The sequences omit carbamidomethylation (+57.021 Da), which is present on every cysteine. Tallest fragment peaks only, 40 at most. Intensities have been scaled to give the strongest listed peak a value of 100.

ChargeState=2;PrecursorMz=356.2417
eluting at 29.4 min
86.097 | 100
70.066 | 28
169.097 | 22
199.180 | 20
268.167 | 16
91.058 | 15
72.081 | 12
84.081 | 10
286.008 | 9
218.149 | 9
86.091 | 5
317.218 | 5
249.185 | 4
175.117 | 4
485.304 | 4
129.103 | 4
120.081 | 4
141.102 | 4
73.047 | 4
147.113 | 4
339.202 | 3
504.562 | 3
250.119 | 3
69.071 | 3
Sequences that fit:
* PAVAIIK, probability 45%
* ILPAVAK, probability 15%
* another sequence or form, probability 40%
The evidence is split between these peptides.
Neutral mass: 710.469 Da
Peak labels, taking the likeliest candidate: {"147.11": "y1", "169.10": "b2", "268.17": "b3", "339.20": "b4", "129.10": "y1-H2O", "141.10": "a2", "70.07": "Imm-P", "72.08": "Imm-V", "84.08": "Imm-K-NH3", "86.10": "Imm-L/I"}

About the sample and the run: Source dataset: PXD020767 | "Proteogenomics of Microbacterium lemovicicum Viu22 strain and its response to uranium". The sample analysed here came from Microbacterium sp. LEw-1055. Experimental condition: strain: Viu22. The peptides result from digestion with trypsin. Instrument = Q Exactive HF.